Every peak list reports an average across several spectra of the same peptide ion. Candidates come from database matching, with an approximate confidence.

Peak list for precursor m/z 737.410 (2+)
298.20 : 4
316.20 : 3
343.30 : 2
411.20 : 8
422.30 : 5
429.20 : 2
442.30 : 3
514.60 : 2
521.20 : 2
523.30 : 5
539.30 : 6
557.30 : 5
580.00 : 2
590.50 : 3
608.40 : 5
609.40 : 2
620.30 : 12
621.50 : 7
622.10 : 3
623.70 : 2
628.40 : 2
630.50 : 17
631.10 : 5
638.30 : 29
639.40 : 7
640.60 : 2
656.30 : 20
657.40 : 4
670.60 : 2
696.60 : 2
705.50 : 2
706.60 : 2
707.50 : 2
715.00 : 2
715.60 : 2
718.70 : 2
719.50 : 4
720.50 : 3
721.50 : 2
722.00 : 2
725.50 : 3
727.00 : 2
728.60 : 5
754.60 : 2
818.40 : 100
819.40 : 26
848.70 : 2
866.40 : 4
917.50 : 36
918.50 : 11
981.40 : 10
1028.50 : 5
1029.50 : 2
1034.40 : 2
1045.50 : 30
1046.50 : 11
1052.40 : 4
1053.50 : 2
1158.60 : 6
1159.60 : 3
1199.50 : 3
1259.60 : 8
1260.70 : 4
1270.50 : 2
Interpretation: TITIQVPLWM[+15.9949]AGK
How sure: 99%
Close rivals: none found
Modified residues: oxidation on M10; Calculated mass: 1472.8061 Da; Matched intensity: 77%; Bond coverage: 8 of 12; Source protein: Vitellogenin-2 (VTG2, P02845); Position in protein: 1702-1714; Order taken from the database: T1-I2, P7-L8, A11-K13
Ion assignments:
298.20 : 4 <b3-H2O>
316.20 : 3 <b3>
343.30 : 2 <none>
411.20 : 8 <b4-H2O>
422.30 : 5 <y4>
429.20 : 2 <b4>
442.30 : 3 <none>
514.60 : 2 <none>
521.20 : 2 <none>
523.30 : 5 <y9^2>
539.30 : 6 <b5-H2O>
557.30 : 5 <b5>
580.00 : 2 <none>
590.50 : 3 <none>
608.40 : 5 <y5>
609.40 : 2 <y5 M+1>
620.30 : 12 <none>
621.50 : 7 <none>
622.10 : 3 <none>
623.70 : 2 <none>
628.40 : 2 <none>
630.50 : 17 <y11^2>
631.10 : 5 <none>
638.30 : 29 <b6-H2O>
639.40 : 7 <none>
640.60 : 2 <none>
656.30 : 20 <b6>
657.40 : 4 <b6 M+1>
670.60 : 2 <none>
696.60 : 2 <none>
705.50 : 2 <none>
706.60 : 2 <none>
707.50 : 2 <none>
715.00 : 2 <none>
715.60 : 2 <none>
718.70 : 2 <none>
719.50 : 4 <none>
720.50 : 3 <none>
721.50 : 2 <none>
722.00 : 2 <none>
725.50 : 3 <a7>
727.00 : 2 <none>
728.60 : 5 <none>
754.60 : 2 <none>
818.40 : 100 <y7>
819.40 : 26 <y7 M+1>
848.70 : 2 <none>
866.40 : 4 <b8>
917.50 : 36 <y8>
918.50 : 11 <y8 M+1>
981.40 : 10 <none>
1028.50 : 5 <y9-NH3>
1029.50 : 2 <y9-NH3 M+1>
1034.40 : 2 <none>
1045.50 : 30 <y9>
1046.50 : 11 <y9 M+1>
1052.40 : 4 <none>
1053.50 : 2 <none>
1158.60 : 6 <y10>
1159.60 : 3 <y10 M+1>
1199.50 : 3 <b10>
1259.60 : 8 <y11>
1260.70 : 4 <y11 M+1>
1270.50 : 2 <none>

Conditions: Sample organism: Gallus gallus. Note that fragmentation was by CID. MS2 resolution: low (0.5 m/z tolerance).